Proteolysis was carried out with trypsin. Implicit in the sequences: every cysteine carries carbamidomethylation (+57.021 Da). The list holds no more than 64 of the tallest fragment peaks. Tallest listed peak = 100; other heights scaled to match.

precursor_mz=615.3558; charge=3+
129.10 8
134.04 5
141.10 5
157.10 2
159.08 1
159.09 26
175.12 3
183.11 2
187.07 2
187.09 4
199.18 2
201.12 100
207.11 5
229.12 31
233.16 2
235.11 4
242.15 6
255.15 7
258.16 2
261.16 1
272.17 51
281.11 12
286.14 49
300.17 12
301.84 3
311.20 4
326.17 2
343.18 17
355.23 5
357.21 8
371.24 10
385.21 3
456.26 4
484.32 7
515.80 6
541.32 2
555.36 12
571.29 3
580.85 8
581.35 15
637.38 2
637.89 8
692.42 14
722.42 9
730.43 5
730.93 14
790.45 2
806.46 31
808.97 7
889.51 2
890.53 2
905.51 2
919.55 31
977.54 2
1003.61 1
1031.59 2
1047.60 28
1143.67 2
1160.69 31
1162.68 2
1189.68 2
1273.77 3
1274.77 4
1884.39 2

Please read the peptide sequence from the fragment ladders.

In neutral form, the 3+ precursor at m/z 615.3558 has a mass of 1843.046 Da.

y ladder (C-terminus first), start = water + proton (19.018):
y1 175.12: +156.10 = R
y2 272.17: +97.05 = P
y3 371.24: +99.07 = V
y4 484.32: +113.08 = L/I
y5 555.36: +71.04 = A
y6 692.42: +137.06 = H
y7 806.46: +114.04 = N
y8 919.55: +113.09 = L/I
y9 1047.60: +128.05 = Q
y10 1160.69: +113.09 = L/I
y11 1273.77: +113.08 = L/I
The whole peptide (MH+) lies 570.28 above the last y ion, matching a stretch of undetermined residues

Beginning at a proton (1.007), read the b ions from the N-terminus:
b2 229.12: +228.11 = tentatively D + L/I, or E + V, or M + P, order unknown
b3 286.14: +57.02 = G
b4 385.21: +99.07 = V
b5 571.29: +186.08 = W

The steps fix <gap 228.11>GVWLLQLNHALVPR, where a mass stands for residues that they leave open. Any L could be I.

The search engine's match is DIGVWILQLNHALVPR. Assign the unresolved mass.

DI accounts for the 228.11 gap (calc. 228.111).
Total: 1843.047 Da calculated, 1843.046 Da from the precursor.

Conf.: 0.99
Fragment matches: 129.10 = internal GV-CO, 157.10 = internal GV, 159.09 = Imm-W, 175.12 = y_1, 201.12 = a_2, 229.12 = b_2, 242.15 = internal LQ, 255.15 = y_2-NH3, 272.17 = y_2, 286.14 = b_3, 300.17 = internal WI, 343.18 = internal GVW, 355.23 = internal ILQ, 357.21 = a_4, 371.24 = y_3, 385.21 = b_4, 456.26 = internal IGVW, 484.32 = y_4, 515.80 = y_9-NH3++, 555.36 = y_5, 571.29 = b_5, 580.85 = y_10++, 637.38 = y_11++, 692.42 = y_6, 730.43 = y_12++, 806.46 = y_7, 919.55 = y_8, 1047.60 = y_9, 1143.67 = y_10-NH3, 1160.69 = y_10, 1273.77 = y_11, 1274.77 = y_11 13C